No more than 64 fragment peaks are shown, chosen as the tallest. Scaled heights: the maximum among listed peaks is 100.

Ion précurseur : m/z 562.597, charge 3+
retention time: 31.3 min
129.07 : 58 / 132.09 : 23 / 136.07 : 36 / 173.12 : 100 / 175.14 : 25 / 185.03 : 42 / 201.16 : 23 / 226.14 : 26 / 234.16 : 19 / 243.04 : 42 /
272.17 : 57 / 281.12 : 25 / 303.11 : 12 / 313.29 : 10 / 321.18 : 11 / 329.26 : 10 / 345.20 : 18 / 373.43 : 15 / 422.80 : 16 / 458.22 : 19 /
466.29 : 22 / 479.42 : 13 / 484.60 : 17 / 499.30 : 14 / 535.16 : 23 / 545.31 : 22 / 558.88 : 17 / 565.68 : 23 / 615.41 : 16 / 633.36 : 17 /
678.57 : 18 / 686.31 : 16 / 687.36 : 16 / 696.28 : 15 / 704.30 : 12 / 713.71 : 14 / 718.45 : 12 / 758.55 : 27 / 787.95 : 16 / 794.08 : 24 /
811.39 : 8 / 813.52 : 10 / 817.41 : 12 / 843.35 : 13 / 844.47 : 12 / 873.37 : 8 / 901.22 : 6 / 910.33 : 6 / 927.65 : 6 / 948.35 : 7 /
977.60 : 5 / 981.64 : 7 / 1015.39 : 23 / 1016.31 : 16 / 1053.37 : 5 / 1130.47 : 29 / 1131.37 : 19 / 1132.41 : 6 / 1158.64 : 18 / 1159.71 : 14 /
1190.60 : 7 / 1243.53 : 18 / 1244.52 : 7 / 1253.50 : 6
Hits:
  TVNQIDGDFDDYKR (high, 99%)
Mods: none | Monoisotopic mass: 1684.7693 Da | Intensity explained: 36% | Bond coverage: 9 of 13 | Neutral mass: 1684.769 Da | Order not fixed by the main ion series: T1-V2, G7-F9
Explained peaks: immonium Y = 136.07, a2 = 173.12, y1 = 175.14, b2 = 201.16, y2 = 303.11, y11³⁺ = 458.22, y3 = 466.29, y8-H2O²⁺ = 499.30, y9²⁺ = 565.68, y11²⁺ = 686.31, y5 = 696.28, b8 or y6 = 843.35, y8 = 1015.39, y8 iso1 = 1016.31, y9 = 1130.47, y9 iso1 = 1131.37, y10 = 1243.53, y10 iso1 = 1244.52

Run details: Source organism: Xenopus laevis. The study asks why the histone variant H3.3, and in particular its serine 31, is required for Xenopus gastrulation. Biotinylated H3.3 N-terminal tail peptides (wild type, S31A, phospho-mimic S31D) were used as baits in pull-downs from interphase or mitotic Xenopus egg extracts to identify proteins attracted or repelled by the S31 change. Sample details: material: egg extract; extract: biotinylated H3.3 N-terminal tail peptide pull-down, streptavidin beads. Digest: trypsin. Spectra were acquired by HCD fragmentation; the instrument was Orbitrap Fusion. Fragments were measured at unit resolution, so match them within 0.5 m/z.